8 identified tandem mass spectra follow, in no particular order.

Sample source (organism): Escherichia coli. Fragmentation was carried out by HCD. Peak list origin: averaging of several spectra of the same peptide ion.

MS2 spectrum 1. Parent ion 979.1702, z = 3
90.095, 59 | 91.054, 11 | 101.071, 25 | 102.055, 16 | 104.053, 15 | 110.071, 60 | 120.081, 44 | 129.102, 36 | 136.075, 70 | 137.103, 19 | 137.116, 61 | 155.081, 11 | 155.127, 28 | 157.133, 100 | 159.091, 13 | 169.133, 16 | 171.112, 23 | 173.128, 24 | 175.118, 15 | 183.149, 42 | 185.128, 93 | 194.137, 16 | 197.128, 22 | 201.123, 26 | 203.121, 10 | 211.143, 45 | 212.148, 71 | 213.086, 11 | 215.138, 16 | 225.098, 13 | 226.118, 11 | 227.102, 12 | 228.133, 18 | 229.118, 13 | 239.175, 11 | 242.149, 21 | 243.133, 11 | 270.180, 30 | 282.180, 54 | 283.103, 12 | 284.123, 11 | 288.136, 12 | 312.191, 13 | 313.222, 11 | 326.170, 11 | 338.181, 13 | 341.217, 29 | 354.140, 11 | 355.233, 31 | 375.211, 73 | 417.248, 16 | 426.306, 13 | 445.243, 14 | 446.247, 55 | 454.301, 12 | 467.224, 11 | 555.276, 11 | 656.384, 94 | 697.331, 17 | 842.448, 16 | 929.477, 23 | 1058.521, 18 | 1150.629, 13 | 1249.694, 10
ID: AIIGVMVESHLVEGNQSLESGEPLAYGK(+8) - very likely, 90%
Modified residues: a heavy SILAC label on K28 | Residues the ladder does not order: A1-I2, I3-G4, M6-L11, E13-L18, G21-E22, P23-L24
What each peak is: 155.127 (y_1); 212.148 (y_2); 375.211 (y_3); 446.247 (y_4); 656.384 (y_6); 842.448 (y_8); 929.477 (y_9); 1058.521 (y_10); 185.128 (b_2); 355.233 (b_4); 454.301 (b_5); 1150.629 (b_11); 1249.694 (b_12); 137.116 (y_1-H2O); 194.137 (y_2-H2O); 157.133 (a_2); 426.306 (a_5); 171.112 (internal IG); 173.128 (internal SL-CO); 183.149 (internal PL-CO); 201.123 (internal SL); 211.143 (internal PL); 215.138 (internal LE-CO); 225.098 (internal SH); 227.102 (internal EP); 229.118 (internal VE); 243.133 (internal LE); 270.180 (internal IGV); 282.180 (internal PLA); 284.123 (internal GEP); 288.136 (internal GVM); 338.181 (internal SHL); 354.140 (internal ESH); 445.243 (internal PLAY); 467.224 (internal ESHL); 101.071 (imm(Q)); 102.055 (imm(E)); 104.053 (imm(M)); 110.071 (imm(H)); 136.075 (imm(Y))

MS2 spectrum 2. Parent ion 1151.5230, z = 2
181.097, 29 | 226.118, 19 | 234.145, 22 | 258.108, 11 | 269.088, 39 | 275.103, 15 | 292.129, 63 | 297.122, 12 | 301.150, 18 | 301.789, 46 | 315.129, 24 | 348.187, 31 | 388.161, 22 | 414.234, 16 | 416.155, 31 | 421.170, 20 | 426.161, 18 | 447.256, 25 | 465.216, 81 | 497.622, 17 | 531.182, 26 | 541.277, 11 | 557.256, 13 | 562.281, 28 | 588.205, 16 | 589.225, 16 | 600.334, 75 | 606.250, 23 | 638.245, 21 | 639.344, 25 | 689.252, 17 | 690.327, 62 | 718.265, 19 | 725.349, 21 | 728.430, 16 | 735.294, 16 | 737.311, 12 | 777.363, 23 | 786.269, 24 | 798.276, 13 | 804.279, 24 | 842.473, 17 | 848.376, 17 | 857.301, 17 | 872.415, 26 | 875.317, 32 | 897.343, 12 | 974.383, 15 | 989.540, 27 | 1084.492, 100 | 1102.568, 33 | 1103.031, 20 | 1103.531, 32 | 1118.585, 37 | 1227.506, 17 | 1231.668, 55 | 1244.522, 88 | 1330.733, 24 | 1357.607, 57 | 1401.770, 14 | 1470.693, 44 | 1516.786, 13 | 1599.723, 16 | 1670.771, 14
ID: NNGFDGT(ph)DAVLEFNKPEQVK - very likely, 90%
Modified residues: phosphorylation on T7 | Residues the ladder does not order: N1-T7, P16-K20
What each peak is: 600.334 (y_5); 728.430 (y_6); 842.473 (y_7); 989.540 (y_8); 1118.585 (y_9); 1231.668 (y_10); 1330.733 (y_11); 1401.770 (y_12); 1516.786 (y_13); 269.088 (b_3-NH3); 416.155 (b_4-NH3); 531.182 (b_5-NH3); 588.205 (b_6-NH3)

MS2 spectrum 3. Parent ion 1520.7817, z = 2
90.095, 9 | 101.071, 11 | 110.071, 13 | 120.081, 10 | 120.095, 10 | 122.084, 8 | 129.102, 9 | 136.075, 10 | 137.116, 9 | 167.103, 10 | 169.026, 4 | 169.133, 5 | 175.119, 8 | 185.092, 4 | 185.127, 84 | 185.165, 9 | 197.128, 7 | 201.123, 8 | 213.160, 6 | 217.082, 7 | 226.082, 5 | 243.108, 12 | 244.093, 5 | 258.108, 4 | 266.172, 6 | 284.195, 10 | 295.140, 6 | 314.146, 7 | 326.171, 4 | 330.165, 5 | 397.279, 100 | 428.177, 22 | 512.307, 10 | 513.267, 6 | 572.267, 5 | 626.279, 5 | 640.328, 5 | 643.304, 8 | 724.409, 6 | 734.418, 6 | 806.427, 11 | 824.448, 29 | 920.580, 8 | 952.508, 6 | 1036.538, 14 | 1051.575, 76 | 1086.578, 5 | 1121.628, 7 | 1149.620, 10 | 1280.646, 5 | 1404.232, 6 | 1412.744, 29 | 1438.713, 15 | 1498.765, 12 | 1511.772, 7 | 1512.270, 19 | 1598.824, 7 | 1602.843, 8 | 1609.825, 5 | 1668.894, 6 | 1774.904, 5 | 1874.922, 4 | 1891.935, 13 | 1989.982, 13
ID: TDINQALNR(+10)LPQVEGTGGDVQPSQDLVR(+10) - near certain, 99%
Modified residues: a heavy SILAC label on R9 and a heavy SILAC label on R28 | Residues the ladder does not order: T1-D2, N4-Q5, L7-R9, P11-E14, G15-T16, G17-D19, P22-Q24
What each peak is: 185.127 (y_1); 284.195 (y_2); 397.279 (y_3); 512.307 (y_4); 824.448 (y_7); 952.508 (y_8); 1051.575 (y_9); 1280.646 (y_12); 1438.713 (y_14); 1891.935 (y_18); 1412.744 (y_26++); 217.082 (b_2); 330.165 (b_3); 572.267 (b_5); 643.304 (b_6); 1036.538 (b_9); 1149.620 (b_10); 1602.843 (b_14); 1989.982 (b_19); 1404.232 (y_26-NH3++); 626.279 (b_6-NH3); 1121.628 (a_10); 1511.772 (precursor-H2O++); 1512.270 (precursor-NH3++); 185.092 (internal PS); 185.165 (internal LV-CO); 213.160 (internal LV); 243.108 (internal NQ); 244.093 (internal QD); 314.146 (internal NQA); 428.177 (internal PSQD); 640.328 (internal PSQDLV); 101.071 (imm(Q))

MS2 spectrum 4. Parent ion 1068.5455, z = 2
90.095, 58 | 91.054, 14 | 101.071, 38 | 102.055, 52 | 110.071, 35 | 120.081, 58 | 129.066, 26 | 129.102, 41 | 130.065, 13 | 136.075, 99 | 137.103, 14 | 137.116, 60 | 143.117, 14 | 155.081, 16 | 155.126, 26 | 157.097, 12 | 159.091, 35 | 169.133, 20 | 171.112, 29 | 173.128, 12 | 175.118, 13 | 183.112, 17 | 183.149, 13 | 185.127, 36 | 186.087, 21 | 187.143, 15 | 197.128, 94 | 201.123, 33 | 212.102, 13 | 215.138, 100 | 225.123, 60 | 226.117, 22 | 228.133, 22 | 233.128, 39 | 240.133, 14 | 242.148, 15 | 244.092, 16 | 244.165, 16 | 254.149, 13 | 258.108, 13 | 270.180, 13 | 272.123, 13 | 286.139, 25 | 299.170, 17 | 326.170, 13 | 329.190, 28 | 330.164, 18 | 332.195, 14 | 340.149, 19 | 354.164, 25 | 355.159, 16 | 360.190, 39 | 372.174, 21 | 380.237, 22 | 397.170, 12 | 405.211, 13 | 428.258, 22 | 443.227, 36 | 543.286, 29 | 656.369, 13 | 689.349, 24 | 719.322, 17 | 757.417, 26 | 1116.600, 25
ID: EIELDGVTYPYVTIDVSSK(+8) - very likely, 90%
Modified residues: a heavy SILAC label on K19 | Residues the ladder does not order: E1-E3, L4-Y9, P10-V12
What each peak is: 155.126 (y_1); 329.190 (y_3); 428.258 (y_4); 543.286 (y_5); 656.369 (y_6); 757.417 (y_7); 1116.600 (y_10); 372.174 (b_3); 137.116 (y_1-H2O); 225.123 (b_2-H2O); 354.164 (b_3-H2O); 102.055 (a_1); 215.138 (a_2); 272.123 (internal DGV); 286.139 (internal LDG); 330.164 (internal TID); 360.190 (internal PYV); 689.349 (internal PYVTID); 136.075 (imm(Y))

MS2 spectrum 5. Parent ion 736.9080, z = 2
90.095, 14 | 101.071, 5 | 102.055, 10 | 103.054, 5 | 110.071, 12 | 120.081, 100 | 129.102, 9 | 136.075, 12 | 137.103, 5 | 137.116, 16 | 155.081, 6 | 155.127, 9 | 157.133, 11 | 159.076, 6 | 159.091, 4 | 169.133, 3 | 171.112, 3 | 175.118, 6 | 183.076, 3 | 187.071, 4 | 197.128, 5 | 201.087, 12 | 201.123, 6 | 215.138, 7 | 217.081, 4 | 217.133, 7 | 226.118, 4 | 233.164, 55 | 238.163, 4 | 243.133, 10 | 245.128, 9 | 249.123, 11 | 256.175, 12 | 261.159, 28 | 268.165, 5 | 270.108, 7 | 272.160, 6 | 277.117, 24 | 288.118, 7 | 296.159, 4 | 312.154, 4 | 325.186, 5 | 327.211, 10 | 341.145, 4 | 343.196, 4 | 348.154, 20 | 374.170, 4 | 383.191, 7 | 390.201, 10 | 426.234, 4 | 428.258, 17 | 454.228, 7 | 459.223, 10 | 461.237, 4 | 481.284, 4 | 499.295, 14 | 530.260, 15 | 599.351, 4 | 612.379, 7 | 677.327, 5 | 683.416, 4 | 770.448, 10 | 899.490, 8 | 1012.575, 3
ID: IFEALESALATATK(+8) - near certain, 99%
Modified residues: a heavy SILAC label on K14 | Residues the ladder does not order: I1-F2
What each peak is: 155.127 (y_1); 256.175 (y_2); 327.211 (y_3); 428.258 (y_4); 499.295 (y_5); 612.379 (y_6); 683.416 (y_7); 770.448 (y_8); 899.490 (y_9); 1012.575 (y_10); 261.159 (b_2); 390.201 (b_3); 461.237 (b_4); 137.116 (y_1-H2O); 238.163 (y_2-H2O); 481.284 (y_5-H2O); 233.164 (a_2); 159.076 (internal SA); 183.076 (internal EA-H2O); 201.087 (internal EA); 215.138 (internal LE-CO); 217.081 (internal ES); 243.133 (internal LE); 249.123 (internal FE-CO); 270.108 (internal ESA-H2O); 272.160 (internal SAL); 277.117 (internal FE); 288.118 (internal ESA); 343.196 (internal SALA); 348.154 (internal FEA); 102.055 (imm(E)); 120.081 (imm(F))

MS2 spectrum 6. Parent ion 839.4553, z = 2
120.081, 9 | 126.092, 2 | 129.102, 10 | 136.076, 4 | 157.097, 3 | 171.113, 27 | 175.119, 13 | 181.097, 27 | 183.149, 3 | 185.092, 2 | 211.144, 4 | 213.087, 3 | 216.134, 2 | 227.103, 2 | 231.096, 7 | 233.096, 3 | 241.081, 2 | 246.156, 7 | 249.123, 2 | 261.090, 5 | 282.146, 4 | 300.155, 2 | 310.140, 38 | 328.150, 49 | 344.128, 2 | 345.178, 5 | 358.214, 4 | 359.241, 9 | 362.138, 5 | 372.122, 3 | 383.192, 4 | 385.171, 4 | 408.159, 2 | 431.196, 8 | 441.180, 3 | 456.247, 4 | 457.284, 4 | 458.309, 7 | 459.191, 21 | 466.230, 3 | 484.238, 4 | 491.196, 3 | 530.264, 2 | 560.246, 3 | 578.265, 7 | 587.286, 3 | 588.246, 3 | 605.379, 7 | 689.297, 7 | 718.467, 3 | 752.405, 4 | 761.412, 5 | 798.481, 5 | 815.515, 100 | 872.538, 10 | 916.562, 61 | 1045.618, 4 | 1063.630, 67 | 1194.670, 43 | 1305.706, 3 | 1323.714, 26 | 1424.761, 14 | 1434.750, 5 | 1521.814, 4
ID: GVPTEMFTPLFVIAR - near certain, 99%
Modified residues: none | Residues the ladder does not order: G1-V2
What each peak is: 175.119 (y_1); 246.156 (y_2); 359.241 (y_3); 458.309 (y_4); 605.379 (y_5); 718.467 (y_6); 815.515 (y_7); 916.562 (y_8); 1063.630 (y_9); 1194.670 (y_10); 1323.714 (y_11); 1424.761 (y_12); 1521.814 (y_13); 761.412 (y_13++); 157.097 (b_2); 484.238 (b_5); 798.481 (y_7-NH3); 1045.618 (y_9-H2O); 1305.706 (y_11-H2O); 752.405 (y_13-H2O++); 466.230 (b_5-H2O); 129.102 (a_2); 456.247 (a_5); 183.149 (internal PL-CO); 211.144 (internal PL); 213.087 (internal TE-H2O); 231.096 (internal TE); 233.096 (internal EM-CO); 249.123 (internal FT); 261.090 (internal EM); 310.140 (internal PTE-H2O); 328.150 (internal PTE); 344.128 (internal TEM-H2O); 358.214 (internal PLF); 362.138 (internal TEM); 408.159 (internal EMF); 457.284 (internal PLFV); 459.191 (internal PTEM); 120.081 (imm(F))

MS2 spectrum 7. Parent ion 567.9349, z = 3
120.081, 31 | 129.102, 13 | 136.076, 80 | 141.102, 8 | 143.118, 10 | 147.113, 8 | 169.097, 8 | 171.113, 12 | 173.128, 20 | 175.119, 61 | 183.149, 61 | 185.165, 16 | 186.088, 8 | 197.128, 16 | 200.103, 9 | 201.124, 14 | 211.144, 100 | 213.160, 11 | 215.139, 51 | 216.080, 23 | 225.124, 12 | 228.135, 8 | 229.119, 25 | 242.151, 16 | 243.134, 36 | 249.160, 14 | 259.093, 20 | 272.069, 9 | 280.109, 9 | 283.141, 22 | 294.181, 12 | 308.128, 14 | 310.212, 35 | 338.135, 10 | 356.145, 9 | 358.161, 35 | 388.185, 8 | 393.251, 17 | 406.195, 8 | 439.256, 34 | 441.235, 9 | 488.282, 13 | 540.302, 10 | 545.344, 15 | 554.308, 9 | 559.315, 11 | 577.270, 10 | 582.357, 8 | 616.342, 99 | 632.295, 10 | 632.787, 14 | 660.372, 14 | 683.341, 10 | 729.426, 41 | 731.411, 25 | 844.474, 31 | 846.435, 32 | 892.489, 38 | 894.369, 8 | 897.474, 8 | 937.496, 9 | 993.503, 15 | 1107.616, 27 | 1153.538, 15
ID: VY(no2)LQC(cam)FDADELKR - near certain, 99%
Modified residues: nitration on Y2 and carbamidomethylation on C5 | Residues the ladder does not order: V1-Y2, L3-Q4, E10-K12
What each peak is: 175.119 (y_1); 545.344 (y_4); 660.372 (y_5); 731.411 (y_6); 846.435 (y_7); 993.503 (y_8); 1153.538 (y_9); 577.270 (y_9++); 308.128 (b_2); 632.295 (y_10-H2O++); 632.787 (y_10-NH3++); 358.161 (internal DEL); 120.081 (imm(F)); 136.076 (imm(Y))

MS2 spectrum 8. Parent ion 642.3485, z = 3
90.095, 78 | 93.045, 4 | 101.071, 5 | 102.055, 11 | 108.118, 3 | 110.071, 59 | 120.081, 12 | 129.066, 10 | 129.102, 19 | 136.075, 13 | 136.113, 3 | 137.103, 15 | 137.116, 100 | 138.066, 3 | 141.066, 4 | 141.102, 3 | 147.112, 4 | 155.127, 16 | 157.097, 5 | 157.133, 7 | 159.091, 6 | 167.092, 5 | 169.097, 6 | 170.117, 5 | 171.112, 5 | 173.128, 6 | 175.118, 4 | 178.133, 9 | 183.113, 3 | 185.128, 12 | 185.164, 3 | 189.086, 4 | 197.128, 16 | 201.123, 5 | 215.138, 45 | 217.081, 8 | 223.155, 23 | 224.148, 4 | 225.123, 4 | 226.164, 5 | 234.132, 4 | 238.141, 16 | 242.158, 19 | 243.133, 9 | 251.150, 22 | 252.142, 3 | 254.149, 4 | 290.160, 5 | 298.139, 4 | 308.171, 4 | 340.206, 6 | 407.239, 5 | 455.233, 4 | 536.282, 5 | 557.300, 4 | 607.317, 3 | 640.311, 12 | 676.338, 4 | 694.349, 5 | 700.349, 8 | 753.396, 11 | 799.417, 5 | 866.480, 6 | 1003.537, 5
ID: EIVSELDK(+8)HIIGQDNAK(+8) - near certain, 99%
Modified residues: a heavy SILAC label on K8 and a heavy SILAC label on K17 | Residues the ladder does not order: E1-I2, V3-K8, G12-Q13
What each peak is: 155.127 (y_1); 226.164 (y_2); 340.206 (y_3); 455.233 (y_4); 640.311 (y_6); 753.396 (y_7); 866.480 (y_8); 1003.537 (y_9); 243.133 (b_2); 137.116 (y_1-H2O); 225.123 (b_2-H2O); 102.055 (a_1); 215.138 (a_2); 101.071 (imm(Q)); 110.071 (imm(H))